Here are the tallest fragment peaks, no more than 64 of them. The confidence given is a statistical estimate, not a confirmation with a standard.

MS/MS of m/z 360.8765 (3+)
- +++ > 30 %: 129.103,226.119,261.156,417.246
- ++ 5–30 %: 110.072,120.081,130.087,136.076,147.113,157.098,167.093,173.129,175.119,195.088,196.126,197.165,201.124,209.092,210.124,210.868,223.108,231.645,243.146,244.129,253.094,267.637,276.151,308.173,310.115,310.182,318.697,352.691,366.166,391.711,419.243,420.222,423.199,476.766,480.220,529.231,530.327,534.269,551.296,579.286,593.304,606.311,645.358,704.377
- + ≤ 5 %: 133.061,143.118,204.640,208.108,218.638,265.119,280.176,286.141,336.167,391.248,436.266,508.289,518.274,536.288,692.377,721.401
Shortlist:
#1 KLGHDIGVNK, 0.99
Calculated mass: 1079.6087 Da | Precursor error: -1.0 ppm | Intensity explained: 67% | Cleavages seen: 9 of 9 | Taxon: Clostridioides difficile
Peaks accounted for:
* 147.113 = y1
* 261.156 = y2
* 417.246 = y4
* 530.327 = y5
* 645.358 = y6
* 391.711 = y7++
* 420.222 = y8++
* 476.766 = y9++
* 436.266 = b4
* 218.638 = b4++
* 551.296 = b5
* 276.151 = b5++
* 721.401 = b7
* 129.103 = y1-H2O
* 130.087 = y1-NH3
* 243.146 = y2-H2O
* 244.129 = y2-NH3
* 419.243 = b4-NH3
* 210.124 = b4-NH3++
* 534.269 = b5-NH3
* 267.637 = b5-NH3++
* 704.377 = b7-NH3
* 352.691 = b7-NH3++
* 157.098 = int. GV
* 167.093 = int. GH-CO
* 195.088 = int. GH
* 253.094 = int. HD
* 286.141 = int. DIG
* 308.173 = int. LGH
* 310.115 = int. GHD
* 423.199 = int. LGHD
* 110.072 = immonium H

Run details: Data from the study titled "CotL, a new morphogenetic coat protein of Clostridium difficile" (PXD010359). Origin (species): Clostridioides difficile 630. Recorded for this sample: strain: 630; material: spores; extract: total spore proteins, urea 8 M. The enzyme used for digestion was trypsin. Instrument = Q Exactive HF; fragmentation = HCD.